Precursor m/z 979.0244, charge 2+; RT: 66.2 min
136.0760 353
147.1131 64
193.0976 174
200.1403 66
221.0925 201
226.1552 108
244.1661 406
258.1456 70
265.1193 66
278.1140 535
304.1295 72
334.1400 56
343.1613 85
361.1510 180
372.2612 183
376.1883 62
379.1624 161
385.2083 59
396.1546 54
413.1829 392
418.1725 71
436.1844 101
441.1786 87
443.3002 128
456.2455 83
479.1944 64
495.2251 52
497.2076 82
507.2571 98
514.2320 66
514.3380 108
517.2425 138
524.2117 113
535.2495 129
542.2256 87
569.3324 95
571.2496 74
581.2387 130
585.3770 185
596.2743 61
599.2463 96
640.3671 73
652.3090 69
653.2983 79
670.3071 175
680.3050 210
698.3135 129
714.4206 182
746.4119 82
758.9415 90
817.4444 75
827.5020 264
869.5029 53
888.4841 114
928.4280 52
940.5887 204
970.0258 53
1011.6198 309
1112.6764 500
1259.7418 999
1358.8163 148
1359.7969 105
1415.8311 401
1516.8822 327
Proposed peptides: {"YGGYTGVFTALLEAAAKPK": "99%"}
Theoretical neutral mass: 1956.0357 Da
Bond coverage: 17 of 18
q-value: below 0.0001
From protein: Glutamine amidotransferase domain-containing protein (FUG_LOCUS89264, A0A2H3HSQ6)
Residues: 22-40
Organism: Gibberella zeae
Stretches of unproven order: Y1-G2
Annotation: y(1) = 147.1131 | y(2) = 244.1661 | y(3) = 372.2612 | y(4) = 443.3002 | y(5) = 514.3380 | y(6) = 585.3770 | y(7) = 714.4206 | y(8) = 827.5020 | y(9) = 940.5887 | y(10) = 1011.6198 | y(11) = 1112.6764 | y(12) = 1259.7418 | y(13) = 1358.8163 | y(14) = 1415.8311 | y(15) = 1516.8822 | y(15)²⁺ = 758.9415 | b(2) = 221.0925 | b(3) = 278.1140 | b(4) = 441.1786 | b(5) = 542.2256 | b(6) = 599.2463 | b(7) = 698.3135 | y(2)-H2O = 226.1552 | y(18)-H2O²⁺ = 888.4841 | b(5)-H2O = 524.2117 | b(6)-H2O = 581.2387 | b(7)-H2O = 680.3050 | b(9)-H2O = 928.4280 | a(2) = 193.0976 | a(4) = 413.1829 | a(5) = 514.2320 | a(6) = 571.2496 | parent-H2O²⁺ = 970.0258 | internal AK = 200.1403 | internal TGV = 258.1456 | internal YT = 265.1193 | internal EAAA = 343.1613 | internal GGYT = 379.1624 | internal LEAA = 385.2083 | immonium Y = 136.0760

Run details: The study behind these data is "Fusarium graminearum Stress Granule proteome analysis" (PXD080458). The biological source of the sample is Fusarium graminearum. Recorded for this sample: extract: stress granule-enriched fraction. Proteolytic enzyme: trypsin. Instrument used: Q Exactive.